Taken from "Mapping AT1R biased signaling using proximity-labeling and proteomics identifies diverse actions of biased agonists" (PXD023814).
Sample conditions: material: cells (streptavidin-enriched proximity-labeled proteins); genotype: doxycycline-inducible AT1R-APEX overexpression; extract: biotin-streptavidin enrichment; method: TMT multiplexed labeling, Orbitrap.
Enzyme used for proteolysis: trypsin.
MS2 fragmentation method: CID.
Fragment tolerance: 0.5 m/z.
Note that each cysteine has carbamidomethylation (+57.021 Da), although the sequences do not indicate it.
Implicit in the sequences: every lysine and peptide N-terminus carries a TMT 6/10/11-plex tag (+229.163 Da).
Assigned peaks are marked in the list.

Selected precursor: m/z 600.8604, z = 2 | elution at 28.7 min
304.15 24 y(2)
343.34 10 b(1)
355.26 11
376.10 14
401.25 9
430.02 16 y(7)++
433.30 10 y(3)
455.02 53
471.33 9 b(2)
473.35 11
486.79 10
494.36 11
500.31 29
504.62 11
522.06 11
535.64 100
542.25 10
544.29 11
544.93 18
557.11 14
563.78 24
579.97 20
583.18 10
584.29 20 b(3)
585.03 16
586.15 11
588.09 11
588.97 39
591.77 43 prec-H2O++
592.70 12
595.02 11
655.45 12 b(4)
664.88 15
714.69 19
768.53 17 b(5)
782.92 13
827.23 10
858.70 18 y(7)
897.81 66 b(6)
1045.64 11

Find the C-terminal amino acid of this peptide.
R = arginine.

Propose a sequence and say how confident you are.
1. LQLAIEER (confidence 99%)

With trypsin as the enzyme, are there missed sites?
No missed cleavages.

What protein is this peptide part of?
Mirror-image polydactyly gene 1 protein (MIPOL1, Q8TD10), residues 185 to 192.

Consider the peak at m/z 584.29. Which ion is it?
Ion b(3) is the peak at m/z 584.29: the first 3 residues (LQL), charge 1+.